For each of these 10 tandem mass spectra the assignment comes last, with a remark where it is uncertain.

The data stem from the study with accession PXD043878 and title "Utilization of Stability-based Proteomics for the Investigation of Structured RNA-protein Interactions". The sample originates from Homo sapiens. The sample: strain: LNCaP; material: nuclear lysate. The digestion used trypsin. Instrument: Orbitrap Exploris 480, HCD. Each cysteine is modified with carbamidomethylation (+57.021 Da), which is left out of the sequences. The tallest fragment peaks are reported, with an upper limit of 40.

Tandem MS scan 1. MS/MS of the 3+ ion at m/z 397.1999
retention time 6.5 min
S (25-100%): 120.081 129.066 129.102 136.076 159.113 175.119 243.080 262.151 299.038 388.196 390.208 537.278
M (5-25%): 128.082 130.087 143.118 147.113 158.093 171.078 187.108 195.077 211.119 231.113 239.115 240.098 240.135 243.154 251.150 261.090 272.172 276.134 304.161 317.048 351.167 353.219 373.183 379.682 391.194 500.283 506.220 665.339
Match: unknown

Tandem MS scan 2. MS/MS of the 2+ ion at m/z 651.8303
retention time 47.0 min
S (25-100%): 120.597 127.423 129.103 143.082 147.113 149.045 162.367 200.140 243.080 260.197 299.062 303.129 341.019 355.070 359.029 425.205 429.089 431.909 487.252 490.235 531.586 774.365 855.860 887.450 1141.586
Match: TSGGLLSEAPNEK
Reliability: 90%
Fragment annotation: y4+ at 487.252, y8+ at 887.450, y7+ at 774.365, y1-H2O+ at 129.103, y1+ at 147.113, b4+ at 303.129

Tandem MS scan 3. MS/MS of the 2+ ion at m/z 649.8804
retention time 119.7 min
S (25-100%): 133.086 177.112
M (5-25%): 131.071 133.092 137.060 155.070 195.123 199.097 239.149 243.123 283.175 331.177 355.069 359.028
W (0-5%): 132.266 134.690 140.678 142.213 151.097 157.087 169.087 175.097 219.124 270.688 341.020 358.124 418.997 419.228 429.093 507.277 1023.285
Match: no reliable match

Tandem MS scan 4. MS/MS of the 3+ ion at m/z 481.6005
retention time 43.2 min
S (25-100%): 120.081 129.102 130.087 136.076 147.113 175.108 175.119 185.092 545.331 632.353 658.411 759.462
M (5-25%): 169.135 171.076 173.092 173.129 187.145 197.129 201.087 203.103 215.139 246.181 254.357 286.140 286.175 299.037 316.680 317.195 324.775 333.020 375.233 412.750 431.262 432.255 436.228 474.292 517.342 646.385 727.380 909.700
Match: no reliable match

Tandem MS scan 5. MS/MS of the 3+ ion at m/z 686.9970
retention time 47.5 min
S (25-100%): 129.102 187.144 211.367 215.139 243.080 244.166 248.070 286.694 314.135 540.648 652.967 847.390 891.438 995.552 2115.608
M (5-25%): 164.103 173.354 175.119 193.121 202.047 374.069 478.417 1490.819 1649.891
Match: no reliable match

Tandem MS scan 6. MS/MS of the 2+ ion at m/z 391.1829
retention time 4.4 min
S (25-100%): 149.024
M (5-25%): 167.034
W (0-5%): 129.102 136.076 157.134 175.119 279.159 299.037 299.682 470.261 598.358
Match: no peptide assigned

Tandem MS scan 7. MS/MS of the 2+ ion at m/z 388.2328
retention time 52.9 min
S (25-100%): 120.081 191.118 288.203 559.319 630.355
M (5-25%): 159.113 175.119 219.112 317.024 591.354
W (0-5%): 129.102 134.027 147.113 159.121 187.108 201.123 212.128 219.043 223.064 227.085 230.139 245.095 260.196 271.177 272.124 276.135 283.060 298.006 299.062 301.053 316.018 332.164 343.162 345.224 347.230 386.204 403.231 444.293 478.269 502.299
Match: unassigned

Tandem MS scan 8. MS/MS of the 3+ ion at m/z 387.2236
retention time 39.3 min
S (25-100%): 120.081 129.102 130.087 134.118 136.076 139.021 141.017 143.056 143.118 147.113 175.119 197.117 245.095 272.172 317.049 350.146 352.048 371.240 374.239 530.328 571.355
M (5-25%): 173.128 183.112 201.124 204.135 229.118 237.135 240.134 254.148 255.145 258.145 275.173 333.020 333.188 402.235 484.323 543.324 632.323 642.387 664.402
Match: VHSPPASLVPR
Reliability: 98%
Fragment annotation: y1+ at 175.119, y2+ at 272.172, y3+ at 371.240, y5+ at 571.355, y2-NH3+ at 255.145, b2+ at 237.135, y4+ at 484.323, y6+ at 642.387

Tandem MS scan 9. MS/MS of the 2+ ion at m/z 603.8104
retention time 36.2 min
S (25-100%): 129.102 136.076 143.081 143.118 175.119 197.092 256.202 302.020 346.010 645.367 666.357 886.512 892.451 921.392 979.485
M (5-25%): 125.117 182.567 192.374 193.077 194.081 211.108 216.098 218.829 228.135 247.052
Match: VQSPEPPAPER
Reliability: 85%
Not ruled out: anything else [15%]
Fragment annotation: y6+ at 666.357, y9+ at 979.485, y1+ at 175.119, y8+ at 892.451, b2-NH3+ at 211.108, b2+ at 228.135

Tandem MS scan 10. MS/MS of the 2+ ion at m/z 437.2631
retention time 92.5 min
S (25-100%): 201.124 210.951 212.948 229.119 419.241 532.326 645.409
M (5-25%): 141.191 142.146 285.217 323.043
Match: DIILPFR
Reliability: 80%
Not ruled out: anything else [20%]
Fragment annotation: a2+ at 201.124, y5+ at 645.409, y3+ at 419.241, y4+ at 532.326, b2+ at 229.119